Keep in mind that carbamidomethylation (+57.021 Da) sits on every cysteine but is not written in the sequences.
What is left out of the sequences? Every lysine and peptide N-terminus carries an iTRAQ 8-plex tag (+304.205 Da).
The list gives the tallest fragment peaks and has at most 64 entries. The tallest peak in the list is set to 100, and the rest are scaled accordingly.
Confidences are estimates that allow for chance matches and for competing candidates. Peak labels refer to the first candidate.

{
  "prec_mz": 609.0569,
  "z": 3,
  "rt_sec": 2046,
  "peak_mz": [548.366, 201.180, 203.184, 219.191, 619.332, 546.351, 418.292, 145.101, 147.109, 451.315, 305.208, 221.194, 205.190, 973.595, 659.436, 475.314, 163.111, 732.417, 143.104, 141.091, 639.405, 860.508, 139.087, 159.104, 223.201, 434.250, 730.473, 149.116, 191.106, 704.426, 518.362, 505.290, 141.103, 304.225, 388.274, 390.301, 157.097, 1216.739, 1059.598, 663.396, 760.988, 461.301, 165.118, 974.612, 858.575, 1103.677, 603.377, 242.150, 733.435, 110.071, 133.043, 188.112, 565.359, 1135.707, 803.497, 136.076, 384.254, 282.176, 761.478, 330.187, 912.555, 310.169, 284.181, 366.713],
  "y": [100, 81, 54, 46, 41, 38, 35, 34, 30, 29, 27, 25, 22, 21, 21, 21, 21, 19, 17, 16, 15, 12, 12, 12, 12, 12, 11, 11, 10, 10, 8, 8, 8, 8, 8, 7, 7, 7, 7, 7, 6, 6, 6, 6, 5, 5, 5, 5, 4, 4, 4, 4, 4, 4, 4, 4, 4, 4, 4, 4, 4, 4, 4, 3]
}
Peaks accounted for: y_1 +K (451.32) | y_2 +P (548.37) | y_3 +D (663.40) | y_8++ (704.43) | b_1 +L (418.29) | b_2 +G (475.31) | b_3 +A (546.35) | b_4 +I (659.44) | b_5 +A (730.47) | b_7++ +KD (639.41) | a_1 (390.30) | a_3 (518.36) | prec-NH3+++ (603.38) | int(GAI) (242.15) | intact tag (305.21)
Possible identities: {"LGAIAKDPK": "99%"}
Mods: only the fixed ones | Elemental formula: C62[13C]21H145N20[15N]3O21 | Calculated mass: 1824.1601 Da | Share of listed intensity explained: 34% | Backbone bonds with an ion: 8 of 8 | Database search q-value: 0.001 | Protein: Collagen type VI alpha 2 chain (COL6A2, A0A8C2P5N3) | Residues: 718-726 | Protein's organism: Capra hircus

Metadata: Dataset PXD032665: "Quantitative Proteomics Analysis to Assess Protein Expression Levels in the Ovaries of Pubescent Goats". Sample: Capra hircus. For digestion, trypsin was used. Mass spectrometer used: Q Exactive HF.